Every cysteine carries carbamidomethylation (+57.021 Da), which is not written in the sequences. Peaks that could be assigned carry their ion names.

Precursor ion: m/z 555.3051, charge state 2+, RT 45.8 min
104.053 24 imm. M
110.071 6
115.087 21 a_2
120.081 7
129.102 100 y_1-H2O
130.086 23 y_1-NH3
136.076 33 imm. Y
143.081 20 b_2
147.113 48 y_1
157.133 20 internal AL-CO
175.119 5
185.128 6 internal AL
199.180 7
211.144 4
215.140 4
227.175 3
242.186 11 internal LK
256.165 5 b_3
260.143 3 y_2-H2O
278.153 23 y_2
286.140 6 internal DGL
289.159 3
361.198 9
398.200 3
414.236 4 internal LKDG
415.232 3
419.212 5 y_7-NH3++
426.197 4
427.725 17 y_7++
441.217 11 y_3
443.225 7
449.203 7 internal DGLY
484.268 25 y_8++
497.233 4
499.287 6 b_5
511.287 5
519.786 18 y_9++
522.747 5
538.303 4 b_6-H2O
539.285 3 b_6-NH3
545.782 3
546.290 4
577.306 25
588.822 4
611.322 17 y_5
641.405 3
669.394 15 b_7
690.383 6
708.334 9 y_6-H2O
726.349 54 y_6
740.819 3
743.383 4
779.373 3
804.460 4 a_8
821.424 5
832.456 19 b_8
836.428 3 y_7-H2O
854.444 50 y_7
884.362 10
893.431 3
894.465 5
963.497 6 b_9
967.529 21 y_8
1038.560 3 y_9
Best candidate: AALKDGLYMK
Est. probability: 99%
Lower-ranked matches: -
Formula: C50H84N12O14S
Precursor error: +0.5 ppm
Matched intensity: 80%
Neutral mass: 1108.596 Da
Order taken from the database: G6-L7

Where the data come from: Protease: trypsin. MS/MS on Orbitrap Exploris 480, fragmentation by HCD.